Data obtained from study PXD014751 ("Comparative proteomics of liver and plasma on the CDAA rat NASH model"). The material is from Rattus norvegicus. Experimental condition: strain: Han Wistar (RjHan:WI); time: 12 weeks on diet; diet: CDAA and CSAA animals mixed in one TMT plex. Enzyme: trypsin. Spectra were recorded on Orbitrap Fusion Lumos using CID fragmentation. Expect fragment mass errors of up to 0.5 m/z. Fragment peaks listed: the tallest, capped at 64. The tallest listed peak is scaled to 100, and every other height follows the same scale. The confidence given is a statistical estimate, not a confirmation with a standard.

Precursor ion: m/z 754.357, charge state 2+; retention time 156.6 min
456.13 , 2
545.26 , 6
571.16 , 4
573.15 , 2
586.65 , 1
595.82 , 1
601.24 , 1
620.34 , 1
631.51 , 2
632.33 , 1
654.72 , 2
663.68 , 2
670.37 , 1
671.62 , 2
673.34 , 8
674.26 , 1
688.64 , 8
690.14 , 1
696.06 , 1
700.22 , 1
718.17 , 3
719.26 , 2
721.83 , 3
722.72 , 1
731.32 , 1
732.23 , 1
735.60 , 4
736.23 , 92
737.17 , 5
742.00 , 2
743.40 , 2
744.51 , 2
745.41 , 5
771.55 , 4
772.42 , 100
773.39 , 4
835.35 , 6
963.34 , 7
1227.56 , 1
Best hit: [TMT6plex]-ESVQVPDDQDF 85%; else another sequence or form 15%
Modifications: a TMT 6/10/11-plex tag on the N-terminus; Elemental formula: C62[13C]4H99N14[15N]O25; Protein: StAR-related lipid transfer domain containing 10 (Stard10, Q5BJN1); Position in protein: 95-105; Protein's organism: Rattus norvegicus; Observed mass: 1506.699 Da
Ion assignments: 736.23 y6; 835.35 y7; 963.34 y8; 545.26 b3; 673.34 b4; 772.42 b5; 1227.56 b9; 718.17 y6-H2O; 745.41 prec-H2O²⁺; 674.26 b4 13C; 737.17 y6 13C; 773.39 b5 13C